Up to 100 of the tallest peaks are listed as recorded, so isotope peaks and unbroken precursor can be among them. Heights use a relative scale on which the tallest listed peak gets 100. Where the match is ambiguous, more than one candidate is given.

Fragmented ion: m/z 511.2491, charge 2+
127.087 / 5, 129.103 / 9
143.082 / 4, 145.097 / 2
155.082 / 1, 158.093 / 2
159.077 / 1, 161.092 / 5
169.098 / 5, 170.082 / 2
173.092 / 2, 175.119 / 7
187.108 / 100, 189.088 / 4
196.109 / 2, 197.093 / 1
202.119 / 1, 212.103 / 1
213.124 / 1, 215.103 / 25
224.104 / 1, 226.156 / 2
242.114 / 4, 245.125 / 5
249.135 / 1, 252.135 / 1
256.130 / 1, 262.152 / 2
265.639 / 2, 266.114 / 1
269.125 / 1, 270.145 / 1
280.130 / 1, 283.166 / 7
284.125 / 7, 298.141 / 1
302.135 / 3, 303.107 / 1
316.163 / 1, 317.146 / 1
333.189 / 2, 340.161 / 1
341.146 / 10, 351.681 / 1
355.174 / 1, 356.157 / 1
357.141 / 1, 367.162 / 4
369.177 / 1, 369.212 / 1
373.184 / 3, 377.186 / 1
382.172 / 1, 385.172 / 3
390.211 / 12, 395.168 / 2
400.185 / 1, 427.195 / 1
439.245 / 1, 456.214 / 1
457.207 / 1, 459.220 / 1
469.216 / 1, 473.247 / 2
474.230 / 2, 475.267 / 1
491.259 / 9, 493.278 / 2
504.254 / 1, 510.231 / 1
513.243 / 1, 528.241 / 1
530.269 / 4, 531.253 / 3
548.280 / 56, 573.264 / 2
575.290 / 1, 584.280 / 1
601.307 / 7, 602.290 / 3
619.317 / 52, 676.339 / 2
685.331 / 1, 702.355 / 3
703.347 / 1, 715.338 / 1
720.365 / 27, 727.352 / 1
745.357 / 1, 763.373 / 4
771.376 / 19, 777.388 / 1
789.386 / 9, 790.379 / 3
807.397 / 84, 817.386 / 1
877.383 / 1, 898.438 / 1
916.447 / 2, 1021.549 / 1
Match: DVSTAGTGASR (99%)
Monoisotopic mass: 1020.4836 Da | Precursor mass error: +0.0 ppm | Matched intensity: 78% | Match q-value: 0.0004 | Protein match: ETS-related transcription factor Elf-3 (ELF3, P78545) | Residues: 195-205 | Neutral mass: 1020.484 Da | Residues the ladder does not order: D1-V2
Interpreted peaks:
145.097 internal TA-CO
155.082 internal TA-H2O
158.093 y1-NH3
159.077 internal GT
161.092 internal ST-CO
173.092 internal TA
175.119 y1
187.108 a2
189.088 internal ST
197.093 b2-H2O
215.103 b2
245.125 y2-NH3
262.152 y2
265.639 y6-H2O++
284.125 b3-H2O
302.135 b3
316.163 y3-NH3
317.146 internal STAG
333.189 y3
351.681 y8-H2O++
373.184 y4-NH3
385.172 b4-H2O
390.211 y4
456.214 b5-H2O
473.247 y5-H2O
474.230 y5-NH3
491.259 y5
530.269 y6-H2O
531.253 y6-NH3
548.280 y6
601.307 y7-H2O
602.290 y7-NH3
619.317 y7
702.355 y8-H2O
720.365 y8
789.386 y9-H2O
807.397 y9

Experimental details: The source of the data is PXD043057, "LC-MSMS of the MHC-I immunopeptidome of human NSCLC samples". Organism of origin: Homo sapiens. The sample: material: lung tumor tissue; clinical group: non-small cell lung carcinoma; extract: MHC class I immunoprecipitation (W6/32), eluted peptides. Digestion enzyme: none used. Source instrument: orbitrap.